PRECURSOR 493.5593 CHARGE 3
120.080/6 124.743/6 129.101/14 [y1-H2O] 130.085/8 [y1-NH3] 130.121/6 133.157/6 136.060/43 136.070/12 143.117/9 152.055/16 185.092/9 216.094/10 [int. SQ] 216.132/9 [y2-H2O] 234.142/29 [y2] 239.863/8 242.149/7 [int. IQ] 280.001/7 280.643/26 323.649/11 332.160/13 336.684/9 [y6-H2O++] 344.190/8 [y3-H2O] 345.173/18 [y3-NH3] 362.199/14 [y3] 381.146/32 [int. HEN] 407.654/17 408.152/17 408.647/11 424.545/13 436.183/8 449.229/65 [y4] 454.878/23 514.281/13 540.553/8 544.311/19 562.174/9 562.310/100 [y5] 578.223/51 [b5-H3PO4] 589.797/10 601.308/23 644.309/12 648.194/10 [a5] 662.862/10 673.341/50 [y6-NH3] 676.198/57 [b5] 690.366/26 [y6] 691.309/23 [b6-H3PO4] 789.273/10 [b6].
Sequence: NT[+79.9663]HENIQLSQSK
Assignment confidence: 99%
Could also be: none
Formula: C57H96N19O25P
Monoisotopic mass: 1477.6562 Da
Error: -0.1 ppm
Backbone bonds with an ion: 6 of 11
Neutral mass: 1477.656 Da

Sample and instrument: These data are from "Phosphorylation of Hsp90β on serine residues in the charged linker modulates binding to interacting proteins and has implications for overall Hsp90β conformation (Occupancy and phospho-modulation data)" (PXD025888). The sample material stems from Homo sapiens. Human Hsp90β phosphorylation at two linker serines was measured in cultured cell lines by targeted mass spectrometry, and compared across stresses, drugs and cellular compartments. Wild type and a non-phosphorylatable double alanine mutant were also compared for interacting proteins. For these measurements the instrument was Orbitrap Fusion.